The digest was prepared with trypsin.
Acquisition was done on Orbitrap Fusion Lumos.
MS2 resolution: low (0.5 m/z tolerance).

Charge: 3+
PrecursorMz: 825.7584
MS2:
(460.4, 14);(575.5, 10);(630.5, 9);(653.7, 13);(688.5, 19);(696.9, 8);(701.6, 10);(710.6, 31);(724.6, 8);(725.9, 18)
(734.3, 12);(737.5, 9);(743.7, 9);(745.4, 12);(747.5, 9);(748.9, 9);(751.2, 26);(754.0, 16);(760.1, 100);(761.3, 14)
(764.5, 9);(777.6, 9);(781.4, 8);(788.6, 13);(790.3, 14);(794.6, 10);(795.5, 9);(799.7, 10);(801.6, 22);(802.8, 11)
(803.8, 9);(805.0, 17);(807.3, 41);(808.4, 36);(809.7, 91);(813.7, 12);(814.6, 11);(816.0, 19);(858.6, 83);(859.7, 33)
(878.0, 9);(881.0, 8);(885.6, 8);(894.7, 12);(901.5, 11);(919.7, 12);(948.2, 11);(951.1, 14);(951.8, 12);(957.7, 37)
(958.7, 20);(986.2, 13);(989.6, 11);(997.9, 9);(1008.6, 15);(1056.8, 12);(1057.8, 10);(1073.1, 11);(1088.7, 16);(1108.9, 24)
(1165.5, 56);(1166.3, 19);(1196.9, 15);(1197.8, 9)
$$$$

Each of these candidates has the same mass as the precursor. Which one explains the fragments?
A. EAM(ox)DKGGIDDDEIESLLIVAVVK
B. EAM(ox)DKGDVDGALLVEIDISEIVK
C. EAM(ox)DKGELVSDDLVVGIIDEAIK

C, that is, EAM(ox)DKGELVSDDLVVGIIDEAIK.

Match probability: 0.99
Marked peaks: 460.4 y4 | 575.5 y5 | 688.5 y6 | 801.6 y7 | 858.6 y8 | 957.7 y9 | 1056.8 y10 | 989.6 b9 | 710.6 b13^2 | 760.1 b14^2 | 809.7 b15^2 | 894.7 b17^2 | 951.1 b18^2 | 1008.6 b19^2 | 1073.1 b20^2 | 1108.9 b21^2 | 1165.5 b22^2 | 701.6 b13-H2O^2 | 802.8 y7 iso1 | 859.7 y8 iso1 | 958.7 y9 iso1 | 1057.8 y10 iso1